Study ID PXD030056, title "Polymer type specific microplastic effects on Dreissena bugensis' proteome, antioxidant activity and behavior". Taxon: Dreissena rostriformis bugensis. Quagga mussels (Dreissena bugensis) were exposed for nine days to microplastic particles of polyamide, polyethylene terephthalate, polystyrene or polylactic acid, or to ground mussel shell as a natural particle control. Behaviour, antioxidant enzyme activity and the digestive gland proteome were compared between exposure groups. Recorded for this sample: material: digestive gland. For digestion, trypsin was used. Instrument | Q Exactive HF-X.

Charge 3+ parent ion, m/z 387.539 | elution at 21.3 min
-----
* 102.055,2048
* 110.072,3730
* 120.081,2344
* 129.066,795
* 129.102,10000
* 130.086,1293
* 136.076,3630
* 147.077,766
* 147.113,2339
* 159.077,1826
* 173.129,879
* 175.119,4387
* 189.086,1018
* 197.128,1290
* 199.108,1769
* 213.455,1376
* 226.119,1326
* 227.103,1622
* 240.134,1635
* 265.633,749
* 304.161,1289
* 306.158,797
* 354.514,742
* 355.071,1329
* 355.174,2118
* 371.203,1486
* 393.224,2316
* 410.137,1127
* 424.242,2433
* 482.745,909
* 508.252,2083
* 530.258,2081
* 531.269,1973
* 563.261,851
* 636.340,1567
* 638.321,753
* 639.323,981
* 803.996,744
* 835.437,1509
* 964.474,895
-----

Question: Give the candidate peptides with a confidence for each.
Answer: VPEAQKDAFR (99%)

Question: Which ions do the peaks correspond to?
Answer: 175.119 = y1 | 393.224 = y3 | 508.252 = y4 | 636.340 = y5 | 835.437 = y7 | 964.474 = y8 | 482.745 = y8 2+ | 531.269 = y9 2+ | 354.514 = y9 3+ | 197.128 = b2 | 102.055 = imm E | 120.081 = imm F